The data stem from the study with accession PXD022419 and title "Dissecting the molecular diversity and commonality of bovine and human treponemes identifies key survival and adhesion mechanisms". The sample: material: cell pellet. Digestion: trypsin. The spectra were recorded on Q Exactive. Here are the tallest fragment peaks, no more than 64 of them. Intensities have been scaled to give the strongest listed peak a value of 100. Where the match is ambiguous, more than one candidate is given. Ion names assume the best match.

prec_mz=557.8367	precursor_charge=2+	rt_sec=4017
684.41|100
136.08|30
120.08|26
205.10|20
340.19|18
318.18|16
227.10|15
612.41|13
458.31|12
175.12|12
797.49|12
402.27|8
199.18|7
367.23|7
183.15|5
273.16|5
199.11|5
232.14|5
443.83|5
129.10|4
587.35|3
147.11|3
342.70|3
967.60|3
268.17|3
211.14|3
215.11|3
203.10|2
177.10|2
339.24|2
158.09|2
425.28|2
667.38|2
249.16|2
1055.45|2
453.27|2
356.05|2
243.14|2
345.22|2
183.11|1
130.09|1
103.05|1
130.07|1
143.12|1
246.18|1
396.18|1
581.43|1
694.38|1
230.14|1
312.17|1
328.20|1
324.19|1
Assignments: 120.08 imm. F | 158.09 y(1)-17 | 175.12 y(1) | 177.10 a(2) | 183.15 internal IP-28 | 199.11 internal PE-28 | 205.10 b(2) | 211.14 internal IP | 215.11 y(2)-17 | 227.10 internal PE | 232.14 y(2) | 243.14 internal EL | 318.18 b(3) | 328.20 y(3)-17 | 340.19 internal IPE | 342.70 y(6)^2 | 345.22 y(3) | 453.27 internal IIPE | 458.31 y(4) | 587.35 y(5) | 667.38 y(6)-17 | 684.41 y(6) | 797.49 y(7) | 967.60 y(9)
Proposed peptide: FGIIPELIGR (leaning, 65%); or FGLIPEIIGR (doubtful, 25%); or FGLIPELIGR (doubtful, 10%)
Leucine and isoleucine cannot be told apart here.